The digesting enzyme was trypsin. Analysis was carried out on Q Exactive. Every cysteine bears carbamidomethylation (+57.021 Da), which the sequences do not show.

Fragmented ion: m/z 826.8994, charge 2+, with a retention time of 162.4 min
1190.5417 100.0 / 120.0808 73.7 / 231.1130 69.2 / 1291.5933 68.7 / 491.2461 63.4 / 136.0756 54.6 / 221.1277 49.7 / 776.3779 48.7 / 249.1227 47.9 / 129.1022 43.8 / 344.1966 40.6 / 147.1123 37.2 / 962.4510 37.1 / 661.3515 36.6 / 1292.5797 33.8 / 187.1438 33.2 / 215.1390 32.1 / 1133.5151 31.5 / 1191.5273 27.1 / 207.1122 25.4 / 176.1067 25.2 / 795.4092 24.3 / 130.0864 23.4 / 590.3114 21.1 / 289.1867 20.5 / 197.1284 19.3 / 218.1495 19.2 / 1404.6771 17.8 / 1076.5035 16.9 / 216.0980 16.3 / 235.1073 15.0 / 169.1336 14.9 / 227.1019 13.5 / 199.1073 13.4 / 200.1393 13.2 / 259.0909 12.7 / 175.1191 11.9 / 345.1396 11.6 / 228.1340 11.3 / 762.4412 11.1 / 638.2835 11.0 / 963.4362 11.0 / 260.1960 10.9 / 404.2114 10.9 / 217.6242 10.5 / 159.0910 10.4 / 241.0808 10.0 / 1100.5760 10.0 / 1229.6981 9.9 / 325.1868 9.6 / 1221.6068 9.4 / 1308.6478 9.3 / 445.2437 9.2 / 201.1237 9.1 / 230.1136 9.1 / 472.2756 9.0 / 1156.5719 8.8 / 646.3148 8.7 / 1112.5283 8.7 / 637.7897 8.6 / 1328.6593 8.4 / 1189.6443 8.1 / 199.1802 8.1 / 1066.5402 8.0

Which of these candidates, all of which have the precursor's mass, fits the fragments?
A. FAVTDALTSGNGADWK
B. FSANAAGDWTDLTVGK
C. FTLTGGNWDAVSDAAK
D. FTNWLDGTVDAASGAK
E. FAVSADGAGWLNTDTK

Chosen: C (FTLTGGNWDAVSDAAK). Matched b and y fragment ions: 1 for A, 2 for B, 15 for C, 5 for D and 2 for E.

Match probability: 0.99
Fragment annotation: {"imm. F": 120.0808, "y1-H2O": 129.1022, "y1-NH3": 130.0864, "y1": 147.1123, "imm. W": 159.0910, "internal-TL-CO": 187.1438, "internal-TL-H2O": 197.1284, "y2-H2O": 200.1393, "y2-NH3": 201.1237, "internal-TL": 215.1390, "internal-TGG": 216.0980, "y2": 218.1495, "a2": 221.1277, "b2-H2O": 231.1130, "b2": 249.1227, "y3": 289.1867, "b3-H2O": 344.1966, "internal-SDAA": 345.1396, "y4": 404.2114, "b4-H2O": 445.2437, "y5": 491.2461, "y6": 590.3114, "y13-NH3²⁺": 637.7897, "y7": 661.3515, "y8": 776.3779, "y9": 962.4510, "y10": 1076.5035, "y11": 1133.5151, "y12": 1190.5417, "y13": 1291.5933, "y14": 1404.6771}